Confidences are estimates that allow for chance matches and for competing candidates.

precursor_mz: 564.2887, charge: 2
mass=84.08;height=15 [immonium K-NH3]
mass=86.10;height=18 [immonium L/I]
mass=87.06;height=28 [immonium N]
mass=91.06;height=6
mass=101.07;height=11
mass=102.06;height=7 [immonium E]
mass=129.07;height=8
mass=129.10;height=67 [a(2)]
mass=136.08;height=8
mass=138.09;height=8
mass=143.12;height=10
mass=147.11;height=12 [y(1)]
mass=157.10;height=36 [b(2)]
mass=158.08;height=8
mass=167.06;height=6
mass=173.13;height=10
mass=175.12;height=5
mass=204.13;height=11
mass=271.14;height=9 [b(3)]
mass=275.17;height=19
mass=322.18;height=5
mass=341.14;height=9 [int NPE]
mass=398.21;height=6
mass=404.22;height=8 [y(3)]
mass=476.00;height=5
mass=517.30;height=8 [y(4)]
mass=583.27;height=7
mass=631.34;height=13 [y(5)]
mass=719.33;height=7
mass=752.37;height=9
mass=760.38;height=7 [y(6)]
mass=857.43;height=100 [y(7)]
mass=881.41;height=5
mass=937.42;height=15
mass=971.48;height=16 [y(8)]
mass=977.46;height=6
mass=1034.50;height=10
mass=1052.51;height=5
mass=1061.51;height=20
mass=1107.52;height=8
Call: GVNPENLE(cam)AK (outside chance)
Neutral mass: 1126.563 Da

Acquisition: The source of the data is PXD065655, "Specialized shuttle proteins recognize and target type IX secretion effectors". Organism(s): Flavobacterium johnsoniae. The protein sample was treated with trypsin for digestion. Analysis was carried out on Q Exactive Plus. Fragment m/z values are singly charged equivalents where a charge could be assigned, and as recorded otherwise.